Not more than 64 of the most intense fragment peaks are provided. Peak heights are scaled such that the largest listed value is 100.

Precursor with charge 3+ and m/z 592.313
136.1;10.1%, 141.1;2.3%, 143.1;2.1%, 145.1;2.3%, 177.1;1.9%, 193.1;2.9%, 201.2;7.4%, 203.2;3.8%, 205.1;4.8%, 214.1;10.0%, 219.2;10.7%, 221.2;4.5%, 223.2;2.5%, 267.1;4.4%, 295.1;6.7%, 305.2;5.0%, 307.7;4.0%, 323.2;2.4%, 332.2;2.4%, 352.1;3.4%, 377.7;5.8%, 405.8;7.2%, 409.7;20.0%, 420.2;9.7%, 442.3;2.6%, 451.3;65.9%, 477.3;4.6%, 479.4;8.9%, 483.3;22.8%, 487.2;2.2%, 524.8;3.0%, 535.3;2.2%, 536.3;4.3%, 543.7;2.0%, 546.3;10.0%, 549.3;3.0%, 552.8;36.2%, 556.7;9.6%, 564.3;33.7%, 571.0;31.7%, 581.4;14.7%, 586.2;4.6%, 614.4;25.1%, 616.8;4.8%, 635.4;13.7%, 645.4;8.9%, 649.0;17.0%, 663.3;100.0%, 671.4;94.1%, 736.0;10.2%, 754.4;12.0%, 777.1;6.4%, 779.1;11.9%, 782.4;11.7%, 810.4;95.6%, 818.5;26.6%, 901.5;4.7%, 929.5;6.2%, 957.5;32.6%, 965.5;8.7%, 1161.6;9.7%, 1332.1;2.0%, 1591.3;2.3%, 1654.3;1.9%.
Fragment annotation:
  451.3 y1 +K[iTRAQ8plex]
  614.4 y2 +Y
  307.7 y2^2
  671.4 y3 +G
  818.5 y4 +M[Oxidation]
  409.7 y4^2
  965.5 y5 +F
  483.3 y5^2
  556.7 y6^2 +F
  420.2 b1 +[iTRAQ8plex]-N[Deamidated]
  477.3 b2 +G
  564.3 b3 +S
  332.2 b4^2 +V
  810.4 b5 +F
  405.8 b5^2
  957.5 b6 +F
  479.4 b6^2
  552.8 b7^2 +M[Oxidation]
  1161.6 b8 +G
  581.4 b8^2
  546.3 b3-H2O
  645.4 b4-H2O
  536.3 a3
  635.4 a4
  782.4 a5
  136.1 immonium Y
Rank 1: [iTRAQ8plex]-N[Deamidated]GSVFFM[Oxidation]GYK[iTRAQ8plex]
Posterior probability: 99%
Close rivals: -
PTMs: an iTRAQ 8-plex tag on the N-terminus, deamidation on N1, oxidation on M7 and an iTRAQ 8-plex tag on K10
Chemical formula: C68[13C]14H123N17[15N]2O22S
Calculated mass: 1773.9221 Da
Precursor neutral mass: 1773.917 Da
Order taken from the database: none

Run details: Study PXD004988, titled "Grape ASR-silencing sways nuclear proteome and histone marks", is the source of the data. The material is from Vitis vinifera. Experimental condition: strain: 41B embryogenic cell line; material: nuclei of embryogenic suspension cells; medium: half-strength MS medium with glycerol, maltose and naphthoxyacetic acid; extract: NaCl fraction (nucleosolic proteins); itraq mix: wild type (4 channels) and VvMSA-RNAi (4 channels). Protease for the digest: trypsin. Instrument | LTQ Orbitrap Velos. Fragments were measured at unit resolution, so match them within 0.5 m/z.